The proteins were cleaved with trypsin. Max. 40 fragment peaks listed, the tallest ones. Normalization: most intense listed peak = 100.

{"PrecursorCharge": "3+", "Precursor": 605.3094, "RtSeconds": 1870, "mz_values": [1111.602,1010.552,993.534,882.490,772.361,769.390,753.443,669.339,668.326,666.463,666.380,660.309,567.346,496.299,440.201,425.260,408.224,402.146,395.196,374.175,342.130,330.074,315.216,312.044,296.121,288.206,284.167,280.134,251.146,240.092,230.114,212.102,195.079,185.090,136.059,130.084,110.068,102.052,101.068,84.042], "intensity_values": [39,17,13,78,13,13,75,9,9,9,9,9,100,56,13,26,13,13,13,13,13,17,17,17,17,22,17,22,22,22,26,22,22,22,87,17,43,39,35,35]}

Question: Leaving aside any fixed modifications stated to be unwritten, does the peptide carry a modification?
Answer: No reportable modification.

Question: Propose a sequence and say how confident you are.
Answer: SGEQTTVTQESVAAHLR [secure, 99%]

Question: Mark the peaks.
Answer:
- int(QT-H2O), 212.102
- int(QT), 230.114
- y5++, 284.167
- y2+, 288.206
- a4+, 374.175
- b4+, 402.146
- y3-NH3+, 408.224
- y3+, 425.260
- y4+, 496.299
- y5+, 567.346
- y6+, 666.380
- y7+, 753.443
- y8+, 882.490
- y9-NH3+, 993.534
- y9+, 1010.552
- y10+, 1111.602

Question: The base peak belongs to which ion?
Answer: Identity of m/z 567.346: y5+ - the last 5 residues (AAHLR), charge 1+.

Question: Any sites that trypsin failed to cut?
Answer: Count: 0.